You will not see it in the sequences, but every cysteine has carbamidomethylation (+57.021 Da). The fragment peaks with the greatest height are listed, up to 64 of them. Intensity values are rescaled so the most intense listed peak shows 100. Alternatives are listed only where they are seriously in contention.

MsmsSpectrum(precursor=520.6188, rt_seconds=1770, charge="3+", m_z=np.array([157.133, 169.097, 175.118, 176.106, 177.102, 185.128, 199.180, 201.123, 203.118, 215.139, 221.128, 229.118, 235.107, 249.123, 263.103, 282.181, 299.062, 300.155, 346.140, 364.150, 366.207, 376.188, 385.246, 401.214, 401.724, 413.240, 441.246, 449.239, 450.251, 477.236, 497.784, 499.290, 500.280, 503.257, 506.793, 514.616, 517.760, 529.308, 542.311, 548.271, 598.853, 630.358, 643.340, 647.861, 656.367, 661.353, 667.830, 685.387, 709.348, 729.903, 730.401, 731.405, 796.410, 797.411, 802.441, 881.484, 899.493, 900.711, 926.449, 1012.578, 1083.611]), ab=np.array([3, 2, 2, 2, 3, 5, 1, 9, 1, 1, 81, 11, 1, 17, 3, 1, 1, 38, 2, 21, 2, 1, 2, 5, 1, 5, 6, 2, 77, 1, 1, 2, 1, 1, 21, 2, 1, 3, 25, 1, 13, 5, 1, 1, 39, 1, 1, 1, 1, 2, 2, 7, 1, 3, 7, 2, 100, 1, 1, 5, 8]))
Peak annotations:
y1 +R: 175.118
y3 +PE: 401.214
y4 +K: 529.308
y5 +T: 630.358
y6 +T: 731.405
y6(2+): 366.207
y7 +A: 802.441
y7(2+): 401.724
y8 +P: 899.493
y8(2+): 450.251
y9 +L: 1012.578
y9(2+): 506.793
y10 +A: 1083.611
y10(2+): 542.311
y11(2+) +I: 598.853
y12(2+) +D: 656.367
y13(2+) +F: 729.903
b2 +TF: 249.123
b3 +D: 364.150
b4 +I: 477.236
b5 +A: 548.271
b6 +L: 661.353
y8-H2O: 881.484
y8-H2O(2+): 441.246
y9-H2O(2+): 497.784
b3-H2O: 346.140
b6-H2O: 643.340
a2: 221.128
a4: 449.239
precursor-H2O(3+): 514.616
internal IA-CO: 157.133
internal PA: 169.097
internal IA: 185.128
internal DI-CO: 201.123
internal DI: 229.118
internal FD-CO: 235.107
internal FD: 263.103
internal ALP: 282.181
internal DIA: 300.155
internal FDI: 376.188
internal DIAL: 413.240
internal PATTK: 499.290
y13(2+) 13C: 730.401
Putative peptide: TFDIALPATTKPER
Estimated confidence: 99%
Monoisotopic mass: 1558.8355 Da; Bond coverage: 12 of 13; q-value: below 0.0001; Measured neutral mass: 1558.835 Da

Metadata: Source species: Ferrimicrobium acidiphilum DSM 19497. Conditions of this sample: strain: DSM 19497; material: cells. Proteins were subjected to digestion with trypsin. Peptides were fragmented with HCD and the spectra were recorded on Orbitrap Fusion.